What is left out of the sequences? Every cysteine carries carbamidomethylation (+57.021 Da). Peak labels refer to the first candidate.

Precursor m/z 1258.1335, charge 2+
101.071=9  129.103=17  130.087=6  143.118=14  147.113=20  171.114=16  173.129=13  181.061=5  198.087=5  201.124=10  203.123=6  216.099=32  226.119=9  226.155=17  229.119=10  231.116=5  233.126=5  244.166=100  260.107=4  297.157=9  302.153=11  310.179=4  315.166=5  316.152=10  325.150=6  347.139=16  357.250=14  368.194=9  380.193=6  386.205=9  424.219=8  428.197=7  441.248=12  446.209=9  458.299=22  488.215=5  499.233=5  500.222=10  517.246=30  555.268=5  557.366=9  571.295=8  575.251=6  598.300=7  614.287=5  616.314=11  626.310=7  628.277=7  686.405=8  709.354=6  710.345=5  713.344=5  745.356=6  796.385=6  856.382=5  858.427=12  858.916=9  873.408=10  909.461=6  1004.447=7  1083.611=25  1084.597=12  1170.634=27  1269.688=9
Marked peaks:
| m/z | ion |
|---|---|
| 244.17 | y2 |
| 216.10 | int SQ |
| 517.25 | b5 |
| 1170.63 | y11 |
| 1083.61 | y10 |
| 458.30 | y4 |
| 147.11 | y1 |
| 226.16 | y2-H2O |
| 129.10 | y1-H2O |
| 171.11 | b2 |
| 347.14 | int SQM |
| 357.25 | y3 |
| 143.12 | a2 |
| 173.13 | int VT-CO |
| 616.31 | b6 |
| 201.12 | int VT |
| 229.12 | int VE |
| 500.22 | b5-NH3 |
| 873.41 | b8 |
| 101.07 | immonium Q |
| 368.19 | b4-H2O |
| 386.21 | b4 |
| 446.21 | int VSQM |
| 297.16 | int PQA |
| 226.12 | int PQ |
| 557.37 | y5 |
| 686.41 | y6 |
| 1004.45 | b9 |
| 598.30 | b6-H2O |
| 203.12 | int MV-CO |
| 745.36 | b7 |
| 130.09 | y1-NH3 |
| 499.23 | b5-H2O |
| 231.12 | int MV |
| 856.38 | b8-NH3 |
| 198.09 | int SQ-H2O |
| 488.22 | int QMVE |
| 315.17 | int VSQ |
| 260.11 | int QM |
Potential peptides:
#1 AVSQMVEQMNQVSPQATEVTLPK, confident
PTMs: none
Molecular formula: C106H179N29O37S2
Monoisotopic mass: 2514.2458 Da
Precursor error: +2.6 ppm
Intensity explained: 75%
Bonds covered: 15 of 22
Source protein: Plasma protease C1 inhibitor isoform X1 (LOC106609962, A0ABM3F5N5)
Protein positions: 492-514
Taxon: Salmo salar
Precursor neutral mass: 2514.252 Da

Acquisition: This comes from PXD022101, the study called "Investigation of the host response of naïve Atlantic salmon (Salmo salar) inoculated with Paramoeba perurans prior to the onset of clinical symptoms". Biological source: Salmo salar. The sample: material: blood serum. Proteins were proteolysed with trypsin. MS2 spectra: HCD, acquired on Q Exactive.